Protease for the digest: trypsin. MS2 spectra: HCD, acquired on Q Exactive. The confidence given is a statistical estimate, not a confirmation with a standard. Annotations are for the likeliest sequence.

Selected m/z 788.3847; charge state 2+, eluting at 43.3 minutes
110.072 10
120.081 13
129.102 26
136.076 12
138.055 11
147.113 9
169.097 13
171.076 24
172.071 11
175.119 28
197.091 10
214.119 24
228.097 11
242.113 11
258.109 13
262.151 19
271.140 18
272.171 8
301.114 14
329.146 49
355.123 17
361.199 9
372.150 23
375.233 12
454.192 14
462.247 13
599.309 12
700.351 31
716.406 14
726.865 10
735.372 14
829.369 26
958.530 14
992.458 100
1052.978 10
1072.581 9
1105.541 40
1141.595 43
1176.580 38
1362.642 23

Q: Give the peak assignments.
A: {"175.12": "y1 +R", "361.20": "y2 +W", "462.25": "y3 +T", "599.31": "y4 +H", "700.35": "y5 +T", "992.46": "y7 +YE", "1105.54": "y8 +I", "1176.58": "y9 +A", "1362.64": "y11 +GE", "214.12": "b2 +VN", "271.14": "b3 +G", "197.09": "b2-NH3", "454.19": "b5-NH3", "172.07": "NG internal", "258.11": "GEA internal", "301.11": "NGE internal", "372.15": "NGEA internal", "110.07": "imm. H", "136.08": "imm. Y"}

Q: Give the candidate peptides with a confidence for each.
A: VNGEAIYETHTWR (99%)

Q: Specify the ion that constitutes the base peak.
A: m/z 992.458 is identified as y7, representing the last 7 residues (YETHTWR), charge 1+.

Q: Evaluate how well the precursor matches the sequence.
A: Since the calculated m/z is 788.3812, the error works out to +4.5 ppm.